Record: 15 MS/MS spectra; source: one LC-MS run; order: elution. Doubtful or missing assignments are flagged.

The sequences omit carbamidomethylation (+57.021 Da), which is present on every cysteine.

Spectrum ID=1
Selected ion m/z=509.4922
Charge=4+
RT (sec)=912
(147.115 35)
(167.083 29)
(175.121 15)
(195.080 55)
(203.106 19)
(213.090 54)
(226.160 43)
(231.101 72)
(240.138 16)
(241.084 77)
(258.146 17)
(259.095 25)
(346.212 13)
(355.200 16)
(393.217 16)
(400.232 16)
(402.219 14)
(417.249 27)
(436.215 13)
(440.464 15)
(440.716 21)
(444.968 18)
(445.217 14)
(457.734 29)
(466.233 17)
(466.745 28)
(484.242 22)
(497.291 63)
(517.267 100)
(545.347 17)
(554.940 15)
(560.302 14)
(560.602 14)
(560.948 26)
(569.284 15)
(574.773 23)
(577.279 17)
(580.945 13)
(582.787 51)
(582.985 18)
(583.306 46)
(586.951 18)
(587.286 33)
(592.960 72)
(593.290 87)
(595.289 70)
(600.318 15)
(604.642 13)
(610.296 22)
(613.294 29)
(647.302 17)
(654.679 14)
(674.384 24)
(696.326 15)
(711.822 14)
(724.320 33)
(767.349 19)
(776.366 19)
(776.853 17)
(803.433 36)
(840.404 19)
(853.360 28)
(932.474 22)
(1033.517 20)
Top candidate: EEPKEEEMTEEEKAAQK
Confidence: 99%
Modified residues: none
Elemental formula: C83H135N21O36S
Calculated monoisotopic mass: 2033.9099 Da
Interpreted peaks:
| m/z | ion |
|---|---|
| 517.27 | y9++ |
| 593.29 | y15+++ isotope |
| 241.08 | b2-H2O |
| 592.96 | y15+++ |
| 231.10 | a2 |
| 595.29 | b5-H2O |
| 582.79 | y10++ |
| 803.43 | y7 |
| 147.12 | y1 |
| 724.32 | b6-H2O |
| 457.73 | y8-H2O++ |
| 613.29 | b5 |
| 853.36 | b7-H2O |
| 466.75 | y8++ |
| 417.25 | y4 |
| 259.10 | b2 |
| 674.38 | y6 |
| 932.47 | y8 |
| 484.24 | b4 |
| 1033.52 | y9 |
| 767.35 | y13-H2O++ |
| 776.37 | y13++ |
| 840.40 | y14++ |
| 444.97 | y15++++ |
| 258.15 | y2-NH3 |
| 466.23 | b4-H2O |
| 647.30 | y11++ |
| 545.35 | y5 |
| 355.20 | internal EPK |
| 393.22 | y7-H2O++ |
| 560.60 | y14+++ |
| 711.82 | y12++ |
| 402.22 | y7++ |
| 445.22 | y15++++ isotope |
| 346.21 | y3 |

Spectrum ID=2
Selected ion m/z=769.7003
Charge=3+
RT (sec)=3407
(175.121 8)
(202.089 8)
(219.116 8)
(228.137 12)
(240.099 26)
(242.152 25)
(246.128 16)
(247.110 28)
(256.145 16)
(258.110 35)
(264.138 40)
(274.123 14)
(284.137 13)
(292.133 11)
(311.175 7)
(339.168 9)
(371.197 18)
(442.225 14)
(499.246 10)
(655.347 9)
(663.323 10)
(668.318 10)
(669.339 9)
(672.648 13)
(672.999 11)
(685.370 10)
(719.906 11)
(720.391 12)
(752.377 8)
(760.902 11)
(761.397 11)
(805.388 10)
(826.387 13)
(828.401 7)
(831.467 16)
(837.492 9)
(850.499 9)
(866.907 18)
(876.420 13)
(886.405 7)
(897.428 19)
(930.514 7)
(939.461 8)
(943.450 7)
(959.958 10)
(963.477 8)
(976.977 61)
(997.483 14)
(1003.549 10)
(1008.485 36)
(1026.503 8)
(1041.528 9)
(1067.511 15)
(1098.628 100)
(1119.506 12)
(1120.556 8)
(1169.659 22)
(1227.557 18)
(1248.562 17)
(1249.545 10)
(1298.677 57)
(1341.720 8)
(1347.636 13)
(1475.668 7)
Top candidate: QYPWGTVQVENEAHCDFVK
Confidence: 90%
Modified residues: only the fixed ones
Elemental formula: C103H147N27O32S
Calculated monoisotopic mass: 2306.0426 Da
Interpreted peaks:
| m/z | ion |
|---|---|
| 264.14 | a2 |
| 1008.49 | y17++ |
| 866.91 | y15++ |
| 1248.56 | y10 |
| 246.13 | y4-NH3++ |
| 274.12 | b2-H2O |
| 1347.64 | y11 |
| 876.42 | y7 |
| 1119.51 | y9 |
| 292.13 | b2 |
| 805.39 | y6 |
| 668.32 | y5 |
| 959.96 | y16++ |
| 1041.53 | b9-H2O |
| 943.45 | b8-NH3 |
| 1475.67 | y12 |

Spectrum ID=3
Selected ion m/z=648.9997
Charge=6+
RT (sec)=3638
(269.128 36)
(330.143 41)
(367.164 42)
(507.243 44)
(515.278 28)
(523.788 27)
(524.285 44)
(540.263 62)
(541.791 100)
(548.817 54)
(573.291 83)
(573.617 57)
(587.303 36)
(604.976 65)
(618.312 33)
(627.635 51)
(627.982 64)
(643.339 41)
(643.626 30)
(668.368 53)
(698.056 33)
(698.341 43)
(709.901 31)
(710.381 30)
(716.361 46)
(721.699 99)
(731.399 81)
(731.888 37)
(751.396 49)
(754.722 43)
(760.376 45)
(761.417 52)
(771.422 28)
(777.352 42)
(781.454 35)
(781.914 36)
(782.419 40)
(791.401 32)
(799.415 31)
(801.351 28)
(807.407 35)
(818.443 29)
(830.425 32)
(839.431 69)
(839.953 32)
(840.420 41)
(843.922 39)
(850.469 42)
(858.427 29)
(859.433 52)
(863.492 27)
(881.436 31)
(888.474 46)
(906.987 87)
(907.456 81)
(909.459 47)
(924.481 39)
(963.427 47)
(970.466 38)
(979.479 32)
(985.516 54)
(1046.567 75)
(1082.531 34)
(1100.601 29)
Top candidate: HQGTVTEDKNNASHVVYPVPGNLEEEEWVRPVMK
Confidence: 60%
Interpreted peaks:
| m/z | ion |
|---|---|
| 573.29 | b16+++ |
| 604.98 | y15+++ |
| 540.26 | b15+++ |
| 859.43 | b16++ |
| 627.64 | b17+++ |
| 716.36 | y11++ |
| 507.24 | b14+++ |
| 587.30 | y9++ |
| 979.48 | b9-NH3 |
| 858.43 | y14++ |

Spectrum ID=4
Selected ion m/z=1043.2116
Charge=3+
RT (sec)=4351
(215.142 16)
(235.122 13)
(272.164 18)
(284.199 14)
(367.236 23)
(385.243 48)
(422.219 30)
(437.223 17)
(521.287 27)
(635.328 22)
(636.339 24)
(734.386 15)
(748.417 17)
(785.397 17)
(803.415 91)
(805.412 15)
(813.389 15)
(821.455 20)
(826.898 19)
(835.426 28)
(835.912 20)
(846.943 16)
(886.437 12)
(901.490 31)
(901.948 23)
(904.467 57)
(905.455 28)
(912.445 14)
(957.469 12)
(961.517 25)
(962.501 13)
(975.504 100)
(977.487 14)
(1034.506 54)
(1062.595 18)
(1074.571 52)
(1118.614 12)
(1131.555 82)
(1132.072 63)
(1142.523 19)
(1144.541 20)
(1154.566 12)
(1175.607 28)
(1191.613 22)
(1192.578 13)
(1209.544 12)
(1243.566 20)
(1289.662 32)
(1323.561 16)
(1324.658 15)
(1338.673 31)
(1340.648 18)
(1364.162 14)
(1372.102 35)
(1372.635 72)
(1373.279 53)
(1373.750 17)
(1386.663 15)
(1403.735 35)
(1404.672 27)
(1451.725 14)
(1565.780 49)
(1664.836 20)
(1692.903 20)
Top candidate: LGITPPGNAPTVTSMSSINNTVATPASYHTK
Confidence: 90%
Modified residues: none
Elemental formula: C135H219N37O46S
Calculated monoisotopic mass: 3126.5656 Da
Interpreted peaks:
| m/z | ion |
|---|---|
| 975.50 | y9 |
| 803.42 | y7 |
| 904.47 | y8 |
| 1074.57 | y10 |
| 385.24 | b4 |
| 1289.66 | y12 |
| 901.49 | b10-NH3 |
| 1175.61 | y11 |
| 636.34 | y12-H2O++ |
| 367.24 | b4-H2O |
| 635.33 | y5 |
| 821.46 | b9 |
| 272.16 | internal GIT |
| 785.40 | y7-H2O |
| 1386.66 | y13-NH3 |
| 284.20 | b3 |
| 957.47 | y9-H2O |
| 1118.61 | b12 |
| 886.44 | y8-H2O |
Probably co-isolated: NAVHVNLFETPVEAQYVR (2+, m/z 1043.56): b4 422.22, b5 521.29, b7 748.42, y8 961.52, y10 1191.61

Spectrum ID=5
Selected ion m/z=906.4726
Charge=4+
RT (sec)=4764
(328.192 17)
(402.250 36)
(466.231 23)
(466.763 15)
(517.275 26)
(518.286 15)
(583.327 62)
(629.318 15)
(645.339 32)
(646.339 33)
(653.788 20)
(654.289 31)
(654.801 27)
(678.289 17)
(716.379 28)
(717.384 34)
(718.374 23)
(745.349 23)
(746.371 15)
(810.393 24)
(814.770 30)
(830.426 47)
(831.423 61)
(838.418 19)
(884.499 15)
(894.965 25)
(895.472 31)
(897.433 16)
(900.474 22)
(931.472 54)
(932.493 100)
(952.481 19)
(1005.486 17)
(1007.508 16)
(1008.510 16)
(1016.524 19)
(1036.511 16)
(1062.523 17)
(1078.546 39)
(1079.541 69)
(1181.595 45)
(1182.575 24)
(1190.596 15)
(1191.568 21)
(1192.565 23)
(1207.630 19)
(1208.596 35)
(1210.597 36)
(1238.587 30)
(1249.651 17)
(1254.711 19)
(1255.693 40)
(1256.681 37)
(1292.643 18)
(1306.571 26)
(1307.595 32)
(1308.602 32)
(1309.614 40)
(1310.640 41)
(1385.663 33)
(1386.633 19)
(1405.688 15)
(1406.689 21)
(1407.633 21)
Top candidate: SQGTLIIHSEDPLTVKDPICAHGNDDLLPPVDR
Confidence: 60%
Interpreted peaks:
| m/z | ion |
|---|---|
| 583.33 | y5 |
| 1181.60 | b11 |
| 1210.60 | y11 |
| 814.77 | y22+++ |
| 1016.52 | y18++ |
| 1292.64 | b24++ |
| 1007.51 | y18-H2O++ |
| 1008.51 | y27+++ |

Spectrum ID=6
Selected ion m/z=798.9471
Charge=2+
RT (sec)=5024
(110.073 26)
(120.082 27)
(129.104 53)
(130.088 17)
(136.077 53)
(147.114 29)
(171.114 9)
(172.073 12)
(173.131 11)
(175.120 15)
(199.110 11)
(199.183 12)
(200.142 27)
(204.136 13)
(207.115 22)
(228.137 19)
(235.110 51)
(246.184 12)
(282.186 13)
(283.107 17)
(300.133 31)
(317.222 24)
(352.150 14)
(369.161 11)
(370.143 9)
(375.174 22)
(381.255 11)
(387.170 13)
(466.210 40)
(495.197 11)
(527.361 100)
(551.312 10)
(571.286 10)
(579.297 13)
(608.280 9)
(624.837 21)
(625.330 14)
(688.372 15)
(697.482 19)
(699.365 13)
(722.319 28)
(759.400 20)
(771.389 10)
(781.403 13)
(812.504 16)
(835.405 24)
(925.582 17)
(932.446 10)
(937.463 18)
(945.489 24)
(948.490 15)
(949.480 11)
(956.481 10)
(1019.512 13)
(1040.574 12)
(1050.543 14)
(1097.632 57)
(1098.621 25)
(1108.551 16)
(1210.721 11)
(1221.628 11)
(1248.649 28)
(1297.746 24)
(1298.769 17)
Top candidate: NGQSLGDLDGIPIAVK
Confidence: 99%
Modified residues: none
Elemental formula: C69H117N19O24
Calculated monoisotopic mass: 1595.8519 Da
Interpreted peaks:
| m/z | ion |
|---|---|
| 527.36 | y5 |
| 1097.63 | y11 |
| 129.10 | y1-H2O |
| 300.13 | b3 |
| 147.11 | y1 |
| 1297.75 | y13 |
| 317.22 | y3 |
| 283.11 | b3-NH3 |
| 130.09 | y1-NH3 |
| 925.58 | y9 |
| 812.50 | y8 |
| 387.17 | b4 |
| 282.19 | internal PIA |
| 246.18 | y2 |
| 172.07 | b2 |
| 1210.72 | y12 |
| 381.26 | internal GIPI |
| 370.14 | b4-NH3 |

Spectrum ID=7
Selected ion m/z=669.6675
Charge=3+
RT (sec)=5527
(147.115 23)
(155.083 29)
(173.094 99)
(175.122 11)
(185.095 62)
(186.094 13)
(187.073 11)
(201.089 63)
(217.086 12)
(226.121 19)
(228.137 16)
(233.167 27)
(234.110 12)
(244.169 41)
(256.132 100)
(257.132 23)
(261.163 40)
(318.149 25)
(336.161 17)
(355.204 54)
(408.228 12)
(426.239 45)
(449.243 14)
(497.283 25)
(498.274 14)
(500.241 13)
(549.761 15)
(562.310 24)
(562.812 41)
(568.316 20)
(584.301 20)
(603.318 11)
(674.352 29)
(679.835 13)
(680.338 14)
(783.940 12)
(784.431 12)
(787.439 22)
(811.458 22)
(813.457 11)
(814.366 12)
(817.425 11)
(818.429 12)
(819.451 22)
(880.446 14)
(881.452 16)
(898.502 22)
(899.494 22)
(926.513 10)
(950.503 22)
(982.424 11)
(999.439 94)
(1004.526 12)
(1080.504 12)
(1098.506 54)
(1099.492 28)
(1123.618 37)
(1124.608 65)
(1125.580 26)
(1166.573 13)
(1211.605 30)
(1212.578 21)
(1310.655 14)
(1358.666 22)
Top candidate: AESTFLFLVGQDDHNWK
Confidence: 90%
Modified residues: none
Elemental formula: C92H131N23O28
Calculated monoisotopic mass: 2005.9534 Da
Interpreted peaks:
| m/z | ion |
|---|---|
| 173.09 | a2 |
| 999.44 | y8 |
| 201.09 | b2 |
| 1098.51 | y9 |
| 1211.61 | y10 |
| 318.15 | internal STF-H2O |
| 147.12 | y1 |
| 1358.67 | y11 |
| 584.30 | y4 |
| 336.16 | internal STF |
| 549.76 | y9++ |
| 449.24 | internal STFL |
| 680.34 | y11++ isotope |
| 679.84 | y11++ |
| 1080.50 | y9-H2O |

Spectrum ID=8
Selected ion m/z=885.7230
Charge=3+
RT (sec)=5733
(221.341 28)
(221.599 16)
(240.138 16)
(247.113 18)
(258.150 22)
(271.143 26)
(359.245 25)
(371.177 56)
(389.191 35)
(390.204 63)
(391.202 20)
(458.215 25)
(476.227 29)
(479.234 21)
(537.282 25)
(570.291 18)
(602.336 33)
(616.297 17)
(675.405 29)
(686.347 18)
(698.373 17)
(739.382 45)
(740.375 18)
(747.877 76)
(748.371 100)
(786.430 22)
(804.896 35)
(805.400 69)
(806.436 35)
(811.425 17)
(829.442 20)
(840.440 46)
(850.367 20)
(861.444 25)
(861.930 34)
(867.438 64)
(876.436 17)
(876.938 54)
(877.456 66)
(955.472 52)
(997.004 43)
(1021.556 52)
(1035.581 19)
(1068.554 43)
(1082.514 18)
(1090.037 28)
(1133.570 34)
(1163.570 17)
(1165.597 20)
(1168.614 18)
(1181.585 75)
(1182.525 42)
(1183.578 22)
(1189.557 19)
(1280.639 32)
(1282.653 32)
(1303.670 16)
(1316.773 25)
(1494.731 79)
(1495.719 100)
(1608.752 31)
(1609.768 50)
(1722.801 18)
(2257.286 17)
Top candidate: NNFDTEEYCMAVCGSAMSQSLLK
Confidence: 60%
Interpreted peaks:
| m/z | ion |
|---|---|
| 1181.59 | y11 |
| 806.44 | y7 |
| 1280.64 | y12 |
| 675.41 | y6 |
| 1163.57 | y11-H2O |

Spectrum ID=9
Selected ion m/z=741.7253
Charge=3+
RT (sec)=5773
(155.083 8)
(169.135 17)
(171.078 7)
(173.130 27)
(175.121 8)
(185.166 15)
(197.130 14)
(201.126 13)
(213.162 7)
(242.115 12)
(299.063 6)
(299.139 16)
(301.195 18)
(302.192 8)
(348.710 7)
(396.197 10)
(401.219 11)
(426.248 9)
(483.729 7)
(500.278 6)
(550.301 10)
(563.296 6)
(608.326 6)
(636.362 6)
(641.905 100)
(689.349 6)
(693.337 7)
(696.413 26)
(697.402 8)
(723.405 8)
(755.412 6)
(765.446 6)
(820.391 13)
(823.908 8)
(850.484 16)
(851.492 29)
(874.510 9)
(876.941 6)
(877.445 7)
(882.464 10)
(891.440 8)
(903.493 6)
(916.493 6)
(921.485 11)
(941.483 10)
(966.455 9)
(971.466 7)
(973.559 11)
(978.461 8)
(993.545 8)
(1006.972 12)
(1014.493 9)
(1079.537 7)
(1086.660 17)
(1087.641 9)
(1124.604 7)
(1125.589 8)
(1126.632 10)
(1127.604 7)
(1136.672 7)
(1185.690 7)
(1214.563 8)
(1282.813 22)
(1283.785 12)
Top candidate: SLPYLPADIGNAEGEPVVPER
Confidence: 90%
Modified residues: none
Elemental formula: C99H155N25O33
Calculated monoisotopic mass: 2222.1219 Da
Interpreted peaks:
| m/z | ion |
|---|---|
| 173.13 | a2 |
| 696.41 | y6 |
| 201.13 | b2 |
| 401.22 | y3 |
| 175.12 | y1 |
| 348.71 | y6++ |

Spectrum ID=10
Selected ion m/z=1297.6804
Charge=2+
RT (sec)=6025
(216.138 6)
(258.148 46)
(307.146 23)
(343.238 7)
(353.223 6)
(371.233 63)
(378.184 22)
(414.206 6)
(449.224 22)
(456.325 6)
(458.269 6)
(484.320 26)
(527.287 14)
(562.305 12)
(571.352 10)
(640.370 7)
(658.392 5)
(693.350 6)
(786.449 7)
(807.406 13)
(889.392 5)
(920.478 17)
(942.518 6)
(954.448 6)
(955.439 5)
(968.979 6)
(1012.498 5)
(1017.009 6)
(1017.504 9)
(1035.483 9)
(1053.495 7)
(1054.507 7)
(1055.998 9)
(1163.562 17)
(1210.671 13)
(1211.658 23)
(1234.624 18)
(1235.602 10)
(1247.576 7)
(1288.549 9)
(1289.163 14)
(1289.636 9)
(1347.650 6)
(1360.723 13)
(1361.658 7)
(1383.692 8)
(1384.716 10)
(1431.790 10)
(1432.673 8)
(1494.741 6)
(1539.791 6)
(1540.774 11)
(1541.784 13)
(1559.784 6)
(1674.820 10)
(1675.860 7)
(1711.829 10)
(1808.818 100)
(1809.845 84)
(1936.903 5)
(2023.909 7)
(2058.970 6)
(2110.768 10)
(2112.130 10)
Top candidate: SAVLISSKPGCFIAGADINMLAACK
Confidence: 99%
Modified residues: only the fixed ones
Elemental formula: C112H188N30O34S3
Calculated monoisotopic mass: 2593.3066 Da
Interpreted peaks:
| m/z | ion |
|---|---|
| 1808.82 | y17 |
| 371.23 | b4 |
| 258.15 | b3 |
| 484.32 | b5 |
| 307.15 | y2 |
| 378.18 | y3 |
| 449.22 | y4 |
| 1234.62 | y12 |
| 1163.56 | y11 |
| 920.48 | y8 |
| 1289.16 | p-NH3++ |
| 1360.72 | b13 |
| 807.41 | y7 |
| 1541.78 | b16-H2O |
| 562.31 | y5 |
| 571.35 | b6 |
| 1674.82 | b17 |
| 1431.79 | b14 |
| 1711.83 | y16 |
| 1017.50 | y9-H2O |
| 1035.48 | y9 |
| 1056.00 | y20++ |
| 343.24 | a4 |
| 640.37 | b7-H2O |
| 1494.74 | y14 |
| 216.14 | internal SK |
| 353.22 | b4-H2O |
| 1347.65 | y13 |
| 456.33 | a5 |
| 1017.01 | b20++ |
| 693.35 | y6 |
| 968.98 | y18++ |
| 658.39 | b7 |
| 1012.50 | y19++ |

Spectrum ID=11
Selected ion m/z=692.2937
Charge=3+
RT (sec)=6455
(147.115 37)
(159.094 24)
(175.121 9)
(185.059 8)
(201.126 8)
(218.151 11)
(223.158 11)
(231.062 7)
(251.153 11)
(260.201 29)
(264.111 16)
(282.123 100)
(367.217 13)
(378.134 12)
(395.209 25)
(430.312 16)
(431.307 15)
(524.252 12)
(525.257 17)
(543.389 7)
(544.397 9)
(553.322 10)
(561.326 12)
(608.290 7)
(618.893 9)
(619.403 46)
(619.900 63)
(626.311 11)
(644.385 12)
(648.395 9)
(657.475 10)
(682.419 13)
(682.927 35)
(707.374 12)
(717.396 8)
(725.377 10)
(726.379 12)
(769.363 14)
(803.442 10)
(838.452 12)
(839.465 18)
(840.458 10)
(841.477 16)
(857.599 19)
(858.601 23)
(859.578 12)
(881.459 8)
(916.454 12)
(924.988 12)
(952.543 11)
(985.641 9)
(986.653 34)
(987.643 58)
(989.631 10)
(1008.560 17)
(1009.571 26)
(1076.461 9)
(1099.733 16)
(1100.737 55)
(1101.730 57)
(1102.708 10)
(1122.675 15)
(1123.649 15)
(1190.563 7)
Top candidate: DDFAYCLNCFCDLYAK
Confidence: 90%
Modified residues: only the fixed ones
Elemental formula: C91H127N21O29S3
Calculated monoisotopic mass: 2073.8271 Da
Interpreted peaks:
| m/z | ion |
|---|---|
| 147.12 | y1 |
| 769.36 | y6 |
| 378.13 | b3 |
| 218.15 | y2 |
| 1076.46 | y8 |
| 201.13 | y2-NH3 |
| 231.06 | b2 |

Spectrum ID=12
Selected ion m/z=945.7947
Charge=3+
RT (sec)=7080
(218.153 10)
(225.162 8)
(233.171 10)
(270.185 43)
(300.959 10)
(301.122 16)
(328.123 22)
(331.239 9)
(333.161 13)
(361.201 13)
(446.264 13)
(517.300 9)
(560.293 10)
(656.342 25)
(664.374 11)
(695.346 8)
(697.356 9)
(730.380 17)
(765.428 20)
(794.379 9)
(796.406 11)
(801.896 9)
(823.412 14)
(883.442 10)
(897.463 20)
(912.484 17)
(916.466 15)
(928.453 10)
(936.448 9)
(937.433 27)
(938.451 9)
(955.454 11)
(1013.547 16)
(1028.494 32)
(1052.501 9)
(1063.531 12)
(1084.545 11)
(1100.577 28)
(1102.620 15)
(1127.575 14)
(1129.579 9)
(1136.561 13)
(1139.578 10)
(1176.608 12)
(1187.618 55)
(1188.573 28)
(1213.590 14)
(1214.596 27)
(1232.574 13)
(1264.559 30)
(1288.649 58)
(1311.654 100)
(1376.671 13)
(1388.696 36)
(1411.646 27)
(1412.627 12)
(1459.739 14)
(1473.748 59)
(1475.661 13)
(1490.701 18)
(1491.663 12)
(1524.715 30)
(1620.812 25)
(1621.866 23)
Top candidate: KTFESTENPDDFLPSVMTCVNYLK
Confidence: 90%
Modified residues: only the fixed ones
Elemental formula: C125H191N29O42S2
Calculated monoisotopic mass: 2834.3143 Da
Interpreted peaks:
| m/z | ion |
|---|---|
| 1311.65 | y11 |
| 1028.49 | y8 |
| 1264.56 | b11 |
| 1524.72 | b13 |
| 937.43 | b8 |
| 1214.60 | y10 |
| 656.34 | y11++ |
| 897.46 | y7 |
| 1127.58 | y9 |
| 796.41 | y6 |

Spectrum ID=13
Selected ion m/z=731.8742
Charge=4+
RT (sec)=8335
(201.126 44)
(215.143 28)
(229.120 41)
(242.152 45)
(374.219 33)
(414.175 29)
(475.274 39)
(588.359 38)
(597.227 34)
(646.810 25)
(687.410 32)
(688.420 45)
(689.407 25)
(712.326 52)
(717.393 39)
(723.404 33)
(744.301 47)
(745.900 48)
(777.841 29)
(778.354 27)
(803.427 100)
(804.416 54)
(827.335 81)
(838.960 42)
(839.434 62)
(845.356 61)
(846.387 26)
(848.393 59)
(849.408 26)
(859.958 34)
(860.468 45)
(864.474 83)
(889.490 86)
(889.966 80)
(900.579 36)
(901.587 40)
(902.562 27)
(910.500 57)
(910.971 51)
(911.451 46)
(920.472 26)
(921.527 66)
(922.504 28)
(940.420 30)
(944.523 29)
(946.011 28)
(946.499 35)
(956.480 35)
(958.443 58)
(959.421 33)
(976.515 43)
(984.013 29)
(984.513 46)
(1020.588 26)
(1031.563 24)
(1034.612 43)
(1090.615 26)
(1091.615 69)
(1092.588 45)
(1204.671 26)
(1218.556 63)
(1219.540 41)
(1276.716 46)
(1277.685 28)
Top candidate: HNTEDFTLFTLDDVDAAFDKIQQLK
Confidence: 90%
Modified residues: none
Elemental formula: C131H198N32O44
Calculated monoisotopic mass: 2923.4240 Da
Interpreted peaks:
| m/z | ion |
|---|---|
| 803.43 | y14++ |
| 827.34 | b7-H2O |
| 845.36 | b7 |
| 958.44 | b8 |
| 745.90 | y13++ |
| 744.30 | b6 |
| 1276.72 | y11 |
| 984.51 | y17++ isotope |
| 859.96 | y15++ |
| 597.23 | b5 |
| 940.42 | b8-H2O |
| 414.18 | b7-H2O++ |
| 984.01 | y17++ |
| 1090.62 | y9 |
| 846.39 | b22+++ |
| 1031.56 | y18-H2O++ |

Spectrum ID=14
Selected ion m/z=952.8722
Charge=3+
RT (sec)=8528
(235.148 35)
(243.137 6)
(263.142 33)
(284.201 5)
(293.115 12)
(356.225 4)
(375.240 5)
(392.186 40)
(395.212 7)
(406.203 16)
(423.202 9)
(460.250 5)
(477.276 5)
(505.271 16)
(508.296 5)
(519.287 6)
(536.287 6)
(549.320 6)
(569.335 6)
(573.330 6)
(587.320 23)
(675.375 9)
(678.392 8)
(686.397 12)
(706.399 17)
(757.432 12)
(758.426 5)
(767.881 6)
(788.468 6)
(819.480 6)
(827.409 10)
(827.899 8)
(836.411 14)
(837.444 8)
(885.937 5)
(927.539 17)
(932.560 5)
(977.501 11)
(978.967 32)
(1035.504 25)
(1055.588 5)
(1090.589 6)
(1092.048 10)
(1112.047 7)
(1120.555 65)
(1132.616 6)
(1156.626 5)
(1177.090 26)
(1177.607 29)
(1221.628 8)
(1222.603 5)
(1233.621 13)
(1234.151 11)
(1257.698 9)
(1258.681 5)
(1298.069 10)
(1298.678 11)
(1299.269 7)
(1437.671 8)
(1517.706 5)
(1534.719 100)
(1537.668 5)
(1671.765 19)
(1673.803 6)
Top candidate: LLQFLVDTAMPASVITTQGLAVPDTVR
Confidence: 90%
Modified residues: none
Elemental formula: C128H214N32O39S
Calculated monoisotopic mass: 2855.5467 Da
Interpreted peaks:
| m/z | ion |
|---|---|
| 587.32 | y5 |
| 927.54 | y9 |
| 686.40 | y6 |
| 757.43 | y7 |
| 1257.70 | y12 |
| 519.29 | y10-H2O++ |
| 1132.62 | b10 |
| 1055.59 | y10 |
| 1156.63 | y11 |
| 375.24 | y3 |
Probably co-isolated: VYELLGLLGEVHPSEMINNAENLFR (3+, m/z 953.17): b2 263.14, b3 392.19, b4 505.27, y4 549.32, b6 675.38, b7 788.47

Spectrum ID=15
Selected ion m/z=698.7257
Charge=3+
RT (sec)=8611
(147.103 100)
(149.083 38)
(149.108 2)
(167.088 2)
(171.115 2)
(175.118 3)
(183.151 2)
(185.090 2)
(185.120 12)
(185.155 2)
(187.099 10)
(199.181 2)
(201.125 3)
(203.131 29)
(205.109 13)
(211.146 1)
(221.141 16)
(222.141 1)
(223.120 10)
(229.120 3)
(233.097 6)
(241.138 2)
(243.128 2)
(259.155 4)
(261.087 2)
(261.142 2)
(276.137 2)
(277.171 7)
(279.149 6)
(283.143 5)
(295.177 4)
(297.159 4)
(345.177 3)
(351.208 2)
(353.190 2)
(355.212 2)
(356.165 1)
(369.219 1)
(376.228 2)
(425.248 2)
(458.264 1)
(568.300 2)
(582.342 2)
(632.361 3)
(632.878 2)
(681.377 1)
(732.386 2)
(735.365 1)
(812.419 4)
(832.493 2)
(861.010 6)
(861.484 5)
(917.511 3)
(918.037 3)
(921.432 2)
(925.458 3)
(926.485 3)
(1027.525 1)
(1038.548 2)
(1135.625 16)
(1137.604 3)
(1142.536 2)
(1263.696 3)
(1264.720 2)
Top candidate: EMLGSSLIKPLLDDFLFR
Confidence: 90%
Modified residues: none
Elemental formula: C97H156N22O27S
Calculated monoisotopic mass: 2093.1231 Da
Interpreted peaks:
| m/z | ion |
|---|---|
| 1135.63 | y9 |
| 233.10 | a2 |
| 1263.70 | y10 |
| 632.36 | y10++ |
| 925.46 | y7 |
| 175.12 | y1 |
| 917.51 | y16++ |
| 632.88 | b12-H2O++ |
| 582.34 | y4 |
| 1264.72 | b12-H2O |
| 1038.55 | y8 |
| 261.09 | b2 |
| 568.30 | y9++ |
| 356.17 | b3-H2O |

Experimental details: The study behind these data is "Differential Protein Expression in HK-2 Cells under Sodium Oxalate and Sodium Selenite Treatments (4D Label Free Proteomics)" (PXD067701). Sample: Homo sapiens. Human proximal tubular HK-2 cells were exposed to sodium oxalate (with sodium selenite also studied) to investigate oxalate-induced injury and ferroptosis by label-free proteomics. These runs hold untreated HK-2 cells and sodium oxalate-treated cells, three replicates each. Urea lysis, FASP trypsin digestion; nanoLC (EASY nLC 1200, 30 cm C18, 150 min gradient) on Q Exactive HF-X, data-dependent acquisition, HCD top 60. Sample conditions: strain: HK-2; material: cells. Cleavage enzyme: trypsin. The method of fragmentation was HCD.